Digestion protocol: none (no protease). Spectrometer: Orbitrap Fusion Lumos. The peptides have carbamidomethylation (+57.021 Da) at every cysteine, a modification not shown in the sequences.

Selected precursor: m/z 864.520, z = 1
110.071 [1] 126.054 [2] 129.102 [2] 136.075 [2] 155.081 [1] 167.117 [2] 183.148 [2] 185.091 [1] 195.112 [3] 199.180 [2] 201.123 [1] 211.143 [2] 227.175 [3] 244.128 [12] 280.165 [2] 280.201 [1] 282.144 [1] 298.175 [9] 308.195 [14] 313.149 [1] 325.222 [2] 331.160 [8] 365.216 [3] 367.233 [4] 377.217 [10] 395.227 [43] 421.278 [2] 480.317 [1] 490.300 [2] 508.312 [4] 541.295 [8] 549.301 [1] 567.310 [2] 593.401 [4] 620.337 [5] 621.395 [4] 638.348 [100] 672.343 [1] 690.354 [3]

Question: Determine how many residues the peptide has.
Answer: 9 residues long.

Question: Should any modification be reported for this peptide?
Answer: No modification to report.

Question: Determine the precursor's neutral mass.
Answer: Neutral mass: 863.513 Da; formula: (m/z − 1.00728) × 1.

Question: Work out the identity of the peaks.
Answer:
ion	m/z
y7	638.35
internal-PPLS	395.23
internal-LPP	308.20
y3	244.13
internal-PLS	298.18
y4	331.16
y6	541.30
y7-H2O	620.34
a6	593.40
b6	621.40
b2	227.18
internal-PP	195.11
internal-LP	211.14
b4	421.28
a2	199.18
internal-PP-CO	167.12
internal-PLS-H2O	280.17
internal-LP-CO	183.15
internal-SP	185.09
internal-PPLSPG	549.30
internal-LS	201.12
internal-PG	155.08
y4-H2O	313.15

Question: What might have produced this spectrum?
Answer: LLPPLSPGA - 0.99

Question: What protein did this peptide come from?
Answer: Matrix metalloproteinase-17 (MMP17, Q9ULZ9, Homo sapiens), residues 585 to 593.

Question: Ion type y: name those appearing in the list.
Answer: y3, y4, y6 and y7.